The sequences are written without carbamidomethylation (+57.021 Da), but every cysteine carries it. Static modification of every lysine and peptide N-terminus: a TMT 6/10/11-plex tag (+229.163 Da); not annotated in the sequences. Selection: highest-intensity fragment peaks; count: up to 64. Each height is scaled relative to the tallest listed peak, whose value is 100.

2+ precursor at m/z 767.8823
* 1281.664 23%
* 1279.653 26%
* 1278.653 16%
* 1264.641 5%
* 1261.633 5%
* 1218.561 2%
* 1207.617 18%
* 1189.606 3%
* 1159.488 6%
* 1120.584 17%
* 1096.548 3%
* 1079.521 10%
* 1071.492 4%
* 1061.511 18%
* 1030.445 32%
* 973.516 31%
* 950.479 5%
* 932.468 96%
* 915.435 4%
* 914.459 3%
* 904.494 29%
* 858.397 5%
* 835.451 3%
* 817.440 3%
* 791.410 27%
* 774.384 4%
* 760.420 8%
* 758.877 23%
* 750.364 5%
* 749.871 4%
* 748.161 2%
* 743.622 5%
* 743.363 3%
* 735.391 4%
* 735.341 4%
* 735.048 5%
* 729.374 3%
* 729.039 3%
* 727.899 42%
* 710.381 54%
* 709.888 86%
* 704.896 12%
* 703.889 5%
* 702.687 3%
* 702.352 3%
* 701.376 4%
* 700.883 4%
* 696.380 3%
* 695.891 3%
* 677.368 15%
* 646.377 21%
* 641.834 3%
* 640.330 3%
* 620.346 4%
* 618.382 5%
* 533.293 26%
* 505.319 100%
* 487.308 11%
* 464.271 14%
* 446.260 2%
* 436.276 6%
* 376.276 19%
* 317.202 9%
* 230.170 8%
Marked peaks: 376.276 [y1], 505.319 [y2], 620.346 [y3], 677.368 [y4], 791.410 [y5], 904.494 [y6], 1071.492 [y7], 1218.561 [y8], 317.202 [b1], 464.271 [b2], 858.397 [b5], 1030.445 [b7], 1159.488 [b8], 487.308 [y2-H2O], 774.384 [y5-NH3], 973.516 [y7-H3PO4], 1120.584 [y8-H3PO4], 446.260 [b2-H2O], 533.293 [b3-H3PO4], 646.377 [b4-H3PO4], 760.420 [b5-H3PO4], 817.440 [b6-H3PO4], 932.468 [b7-H3PO4], 1061.511 [b8-H3PO4], 436.276 [a2], 758.877 [parent-H2O(2+)], 230.170 [intact tag]
Sequences that fit:
1) SFS(ph)INGDEK [0.99]
Modified residues: phosphorylation on S3
Calculated mass: 1533.7482 Da
Mass error: +1.2 ppm
Bonds covered: 8 of 8
Species: Plasmodium falciparum

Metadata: Species sampled: Plasmodium falciparum 3D7. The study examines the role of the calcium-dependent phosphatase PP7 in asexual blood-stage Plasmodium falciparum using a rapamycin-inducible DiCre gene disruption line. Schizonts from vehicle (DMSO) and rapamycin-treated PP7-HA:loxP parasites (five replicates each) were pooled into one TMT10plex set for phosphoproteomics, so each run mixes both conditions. Sample details: strain: 3D7 DiCre PP7-HA:loxP; material: schizonts (saponin-lysed parasite pellet); medium: RPMI 1640 with Albumax II in human erythrocytes; extract: SMOAC phosphopeptide enrichment, basic reversed-phase fractionation; tmt channels: vehicle (DMSO) vs rapamycin-induced PP7 disruption, 5 each; fraction: fraction 4. For digestion, trypsin was used. Data were collected with CID fragmentation on Orbitrap Eclipse.